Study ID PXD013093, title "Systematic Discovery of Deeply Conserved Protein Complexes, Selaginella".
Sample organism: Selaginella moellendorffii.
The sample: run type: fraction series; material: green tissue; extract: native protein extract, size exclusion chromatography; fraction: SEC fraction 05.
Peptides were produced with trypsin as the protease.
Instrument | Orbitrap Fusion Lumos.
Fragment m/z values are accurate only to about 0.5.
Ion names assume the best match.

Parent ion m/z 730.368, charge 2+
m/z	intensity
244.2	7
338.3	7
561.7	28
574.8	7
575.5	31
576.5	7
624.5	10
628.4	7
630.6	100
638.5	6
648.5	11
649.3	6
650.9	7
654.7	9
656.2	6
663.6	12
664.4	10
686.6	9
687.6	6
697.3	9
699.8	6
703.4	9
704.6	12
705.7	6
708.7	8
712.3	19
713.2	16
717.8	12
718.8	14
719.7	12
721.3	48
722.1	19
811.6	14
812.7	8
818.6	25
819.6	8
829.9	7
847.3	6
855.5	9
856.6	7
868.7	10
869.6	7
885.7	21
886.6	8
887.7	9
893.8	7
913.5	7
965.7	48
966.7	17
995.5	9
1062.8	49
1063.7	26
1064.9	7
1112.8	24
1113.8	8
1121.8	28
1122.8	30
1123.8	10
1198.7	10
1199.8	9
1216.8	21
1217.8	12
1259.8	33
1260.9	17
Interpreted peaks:
m/z 244.2: y2
m/z 575.5: y5
m/z 576.5: y5 M+1
m/z 624.5: b5-H2O
m/z 630.6: y10++
m/z 686.6: y6-H2O
m/z 704.6: y6
m/z 705.7: y6 M+1
m/z 721.3: precursor-H2O++
m/z 818.6: y7
m/z 819.6: y7 M+1
m/z 885.7: b7
m/z 886.6: b7 M+1
m/z 965.7: y8
m/z 966.7: y8 M+1
m/z 1112.8: y9
m/z 1113.8: y9 M+1
m/z 1198.7: b10-H2O
m/z 1216.8: b10
m/z 1217.8: b10 M+1
m/z 1259.8: y10
m/z 1260.9: y10 M+1
Suggested sequence: TVFFFNEPSFPK [0.99]
Calculated monoisotopic mass: 1458.7184 Da | Explained intensity: 49% | Cleavages seen: 7 of 11 | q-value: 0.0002 | Precursor neutral mass: 1458.721 Da